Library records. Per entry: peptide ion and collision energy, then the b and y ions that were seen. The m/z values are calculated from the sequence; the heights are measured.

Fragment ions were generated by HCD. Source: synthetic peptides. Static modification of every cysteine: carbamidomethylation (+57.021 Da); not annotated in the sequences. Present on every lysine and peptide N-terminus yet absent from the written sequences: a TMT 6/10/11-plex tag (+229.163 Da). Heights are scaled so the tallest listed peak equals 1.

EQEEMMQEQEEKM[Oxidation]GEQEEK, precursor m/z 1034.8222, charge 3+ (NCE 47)
359.213, 1.000 [b1]
376.276, 0.480 [y1]
487.271, 0.530 [b2]
505.318, 0.240 [y2]
616.314, 0.590 [b3]
634.361, 0.100 [y3]
745.357, 0.960 [b4]
762.419, 0.080 [y4]
876.397, 0.460 [b5]
891.462, 0.020 [y5]
948.484, 0.100 [y6]
1004.474, 0.020 [b12^2+]
1007.438, 0.180 [b6]
1135.496, 0.070 [b7]
1264.539, 0.050 [b8]
1392.597, 0.020 [b9]
1521.640, 0.020 [b10]

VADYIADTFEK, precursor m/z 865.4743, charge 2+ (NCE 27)
329.239, 0.400 [b1]
376.276, 0.350 [y1]
400.276, 0.180 [b2]
505.318, 0.120 [y2]
515.303, 1.000 [b3]
652.387, 0.110 [y3]
678.366, 0.260 [b4]
753.434, 0.510 [y4]
791.450, 0.280 [b5]
862.487, 0.130 [b6]
868.461, 0.170 [y5]
939.498, 0.280 [y6]
977.514, 0.360 [b7]
1052.583, 0.100 [y7]
1078.562, 0.050 [b8]
1215.646, 0.300 [y8]
1225.630, 0.030 [b9]
1330.673, 0.070 [y9]
1354.673, 0.060 [b10]
1401.710, 0.140 [y10]

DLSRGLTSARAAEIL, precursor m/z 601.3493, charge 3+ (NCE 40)
132.102, 0.549 [y1]
245.186, 0.294 [y2]
345.197, 1.000 [b1]
351.211, 0.745 [b4^2+]
379.722, 0.137 [b5^2+]
458.281, 0.431 [b2]
486.787, 0.157 [b7^2+]
530.303, 0.373 [b8^2+]
545.313, 0.510 [b3]
565.822, 0.373 [b9^2+]
672.404, 0.118 [y6]
672.883, 0.353 [y13^2+]
714.910, 0.098 [b12^2+]
729.425, 1.000 [y14^2+]
779.431, 0.157 [b13^2+]
830.473, 0.392 [y8]
931.521, 0.451 [y9]
1044.605, 0.216 [y10]
1101.626, 0.510 [y11]

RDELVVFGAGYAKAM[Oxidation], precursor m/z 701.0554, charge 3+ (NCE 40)
166.053, 0.210 [y1]
193.639, 0.020 [b1^2+]
237.090, 0.150 [y2]
251.153, 0.250 [b2^2+]
315.674, 0.980 [b3^2+]
333.196, 0.020 [y4^2+]
372.216, 0.620 [b4^2+]
414.728, 0.010 [y5^2+]
421.750, 1.000 [b5^2+]
471.285, 0.610 [b6^2+]
501.298, 0.170 [b2]
544.819, 0.220 [b7^2+]
573.329, 0.430 [b8^2+]
594.348, 0.130 [y3]
608.848, 0.090 [b9^2+]
630.341, 0.220 [b3]
637.359, 0.110 [b10^2+]
665.385, 0.150 [y4]
718.890, 0.030 [b11^2+]
743.425, 0.360 [b4]
828.449, 0.040 [y5]
842.493, 0.490 [b5]
885.470, 0.050 [y6]
941.562, 0.210 [b6]
1013.529, 0.030 [y8]
1088.630, 0.040 [b7]
1145.652, 0.060 [b8]
1273.710, 0.030 [b10]